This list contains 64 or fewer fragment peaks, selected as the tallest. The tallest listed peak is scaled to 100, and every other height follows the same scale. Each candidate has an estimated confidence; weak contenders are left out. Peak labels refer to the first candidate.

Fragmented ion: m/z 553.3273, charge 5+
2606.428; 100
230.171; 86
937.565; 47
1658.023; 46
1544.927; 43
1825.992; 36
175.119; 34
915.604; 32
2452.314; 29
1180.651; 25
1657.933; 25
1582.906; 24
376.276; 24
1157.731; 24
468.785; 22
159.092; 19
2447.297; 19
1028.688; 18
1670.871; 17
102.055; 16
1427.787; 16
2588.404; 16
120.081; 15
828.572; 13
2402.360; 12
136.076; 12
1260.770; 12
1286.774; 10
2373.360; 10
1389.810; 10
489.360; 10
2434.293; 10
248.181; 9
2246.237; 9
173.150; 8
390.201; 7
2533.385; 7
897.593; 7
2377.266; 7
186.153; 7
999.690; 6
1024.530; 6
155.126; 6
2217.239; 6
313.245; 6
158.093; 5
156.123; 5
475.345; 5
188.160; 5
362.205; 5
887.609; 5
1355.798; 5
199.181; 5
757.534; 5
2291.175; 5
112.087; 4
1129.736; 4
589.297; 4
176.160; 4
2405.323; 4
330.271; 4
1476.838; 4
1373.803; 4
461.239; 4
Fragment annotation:
y(1) +K(tmt): 376.276
y(2) +L: 489.360
y(7): 1260.770
y(8) +E: 1389.810
y(9) +S: 1476.838
b(3) +(tmt)-AK(tmt)V: 757.534
b(4) +A: 828.572
b(5) +S: 915.604
b(6) +L: 1028.688
b(7) +E: 1157.731
b(8) +E: 1286.774
b(9) +S: 1373.803
b(5)-H2O: 897.593
b(9)-H2O: 1355.798
a(5): 887.609
a(7): 1129.736
imm E: 102.055
cleaved tag: 230.171
Likeliest peptide: (tmt)-AK(tmt)VASLEESEGNK(tmt)QDLK(tmt) (prob. 99%)
Molecular formula: C109[13C]16H212N26[15N]4O38; Error: +0.2 ppm; Explained intensity: 29%; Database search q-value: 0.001; Protein's organism: Homo sapiens; Neutral mass: 2761.600 Da

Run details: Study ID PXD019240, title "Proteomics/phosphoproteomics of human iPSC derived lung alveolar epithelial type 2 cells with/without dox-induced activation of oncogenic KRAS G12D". The specimen is from Homo sapiens. Sample details: strain: iPSC line with NKX2-1 GFP and SFTPC tdTomato reporters; material: iPSC-derived alveolar epithelial type 2 cells; genotype: doxycycline-inducible KRAS G12D in AAVS1; extract: whole proteome; tmt mix: doxycycline vs vehicle. Protein cleavage by trypsin. The experiment used Q Exactive HF-X as its mass spectrometer. Fragments with a clear isotope pattern were recalculated as singly charged ions.